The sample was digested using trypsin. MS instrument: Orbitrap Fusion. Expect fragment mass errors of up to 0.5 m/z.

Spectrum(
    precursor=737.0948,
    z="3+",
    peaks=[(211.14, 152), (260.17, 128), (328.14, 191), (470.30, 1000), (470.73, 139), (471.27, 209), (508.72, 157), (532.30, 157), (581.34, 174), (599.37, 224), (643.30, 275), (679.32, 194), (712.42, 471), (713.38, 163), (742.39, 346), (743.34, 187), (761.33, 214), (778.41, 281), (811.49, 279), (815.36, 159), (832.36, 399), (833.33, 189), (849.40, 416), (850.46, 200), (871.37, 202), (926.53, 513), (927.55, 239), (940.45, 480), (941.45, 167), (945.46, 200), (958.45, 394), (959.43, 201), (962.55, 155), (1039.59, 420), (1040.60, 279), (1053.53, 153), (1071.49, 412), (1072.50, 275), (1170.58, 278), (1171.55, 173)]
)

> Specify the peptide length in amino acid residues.
Residue count: 21.

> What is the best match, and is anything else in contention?
KALDSGAVESLVIDVIEPLIK 99%

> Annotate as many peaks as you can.
y2 260.17 | y4 470.30 | b10-H2O++ 470.73 | y5-H2O 581.34 | y5 599.37 | b7 643.30 | y6 712.42 | y6 isotope 713.38 | b8 742.39 | b8 isotope 743.34 | y7 811.49 | b9 871.37 | y8 926.53 | y8 isotope 927.55 | b10 958.45 | b10 isotope 959.43 | y9 1039.59 | y9 isotope 1040.60 | b11-H2O 1053.53 | b11 1071.49 | b11 isotope 1072.50 | b12 1170.58 | b12 isotope 1171.55

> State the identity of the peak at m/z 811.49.
The peak at m/z 811.49 comes from y7, that is, the last 7 residues (VIEPLIK), charge 1+.